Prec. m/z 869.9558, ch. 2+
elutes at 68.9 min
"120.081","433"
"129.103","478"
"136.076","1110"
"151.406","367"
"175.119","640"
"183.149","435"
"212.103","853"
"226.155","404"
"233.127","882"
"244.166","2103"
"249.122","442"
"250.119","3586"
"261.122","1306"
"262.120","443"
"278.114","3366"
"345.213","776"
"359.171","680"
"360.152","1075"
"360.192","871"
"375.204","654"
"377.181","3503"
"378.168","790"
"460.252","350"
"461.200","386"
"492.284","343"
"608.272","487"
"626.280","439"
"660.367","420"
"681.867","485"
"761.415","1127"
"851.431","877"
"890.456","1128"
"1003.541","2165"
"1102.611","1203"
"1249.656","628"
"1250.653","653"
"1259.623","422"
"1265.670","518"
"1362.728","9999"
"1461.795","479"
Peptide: NYVPYVLETSIGLDR (prob. 99%)
Molecular formula: C79H123N19O25 | Calculated monoisotopic mass: 1737.8938 Da | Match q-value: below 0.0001 | Observed mass: 1737.897 Da | Residues the ladder does not order: N1-Y2, S10-I11, G12-D14
Peak annotations: 136.076 [Imm-Y]; 175.119 [y1+]; 233.127 [int PY-CO]; 250.119 [a2+]; 261.122 [int PY]; 278.114 [b2+]; 359.171 [b3-H2O+]; 360.152 [b3-NH3+]; 360.192 [int YVP]; 377.181 [b3+]; 460.252 [y4+]; 660.367 [y6+]; 681.867 [y12++]; 761.415 [y7+]; 890.456 [y8+]; 1003.541 [y9+]; 1102.611 [y10+]; 1265.670 [y11+]; 1362.728 [y12+]; 1461.795 [y13+]

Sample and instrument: The origin of the sample is Maribacter sp. MAR_2009_72. Cells pelleted, bead-beating lysis, short SDS-PAGE run, in-gel trypsin digestion, C18 desalting; EASY-nLC 1200 with self-packed C18 column, 85 min gradient, Q Exactive HF data-dependent top 15 acquisition, label-free quantification. Sample details: strain: MAR_2009_72 (DSM 29384); material: cells; medium: HaHa_100V with 0.3 g/L casamino acids; treatment: galactose; dose: 2 g/L; time: harvest at OD600 0.25. Protein cleavage by trypsin. Spectra were acquired by HCD fragmentation; the instrument was Q Exactive HF.